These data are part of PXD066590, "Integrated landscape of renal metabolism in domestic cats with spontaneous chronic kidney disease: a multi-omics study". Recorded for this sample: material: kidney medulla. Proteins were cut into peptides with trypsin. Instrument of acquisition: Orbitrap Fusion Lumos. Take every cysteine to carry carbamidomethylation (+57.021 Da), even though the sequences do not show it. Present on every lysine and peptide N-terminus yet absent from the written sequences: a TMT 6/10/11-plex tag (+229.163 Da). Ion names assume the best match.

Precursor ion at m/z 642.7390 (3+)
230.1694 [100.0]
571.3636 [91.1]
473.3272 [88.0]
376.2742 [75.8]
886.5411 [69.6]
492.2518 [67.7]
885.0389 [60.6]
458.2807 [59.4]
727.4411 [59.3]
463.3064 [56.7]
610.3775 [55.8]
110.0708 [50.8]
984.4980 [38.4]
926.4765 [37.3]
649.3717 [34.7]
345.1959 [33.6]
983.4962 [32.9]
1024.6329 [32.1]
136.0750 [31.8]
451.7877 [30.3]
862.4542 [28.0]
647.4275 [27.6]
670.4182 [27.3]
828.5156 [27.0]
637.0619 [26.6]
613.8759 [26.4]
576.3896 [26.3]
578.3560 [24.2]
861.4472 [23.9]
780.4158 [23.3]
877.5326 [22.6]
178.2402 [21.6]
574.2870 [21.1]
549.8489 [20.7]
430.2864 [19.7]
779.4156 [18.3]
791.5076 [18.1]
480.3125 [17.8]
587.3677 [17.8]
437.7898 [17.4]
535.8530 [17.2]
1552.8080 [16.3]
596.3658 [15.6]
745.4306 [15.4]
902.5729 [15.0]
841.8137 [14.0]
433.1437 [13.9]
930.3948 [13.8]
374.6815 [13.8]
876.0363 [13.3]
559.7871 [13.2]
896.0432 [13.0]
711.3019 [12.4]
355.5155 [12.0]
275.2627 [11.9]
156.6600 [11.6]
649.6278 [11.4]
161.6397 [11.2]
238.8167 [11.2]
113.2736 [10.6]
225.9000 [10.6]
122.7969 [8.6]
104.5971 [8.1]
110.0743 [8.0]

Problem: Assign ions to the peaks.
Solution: 230.17 (cleaved tag), 345.20 (b1), 376.27 (y1), 430.29 (a2), 451.79 (b4++), 458.28 (b2), 473.33 (y2), 549.85 (b6++), 578.36 (b7++), 587.37 (y3), 613.88 (b8++), 637.06 (precursor-NH3+++), 670.42 (b9++), 727.44 (b10++), 791.51 (y11++), 828.52 (y6), 902.57 (b4), 1024.63 (y8)

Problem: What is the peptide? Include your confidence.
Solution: DLSKPVGALNPK - 0.99

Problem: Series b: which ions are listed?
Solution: b1, b2, b4, b6, b7, b8, b9 and b10.

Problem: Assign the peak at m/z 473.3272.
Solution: The m/z 473.3272 peak is y2, meaning the last 2 residues (PK), charge 1+.

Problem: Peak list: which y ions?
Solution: y1, y2, y3, y6, y8 and y11.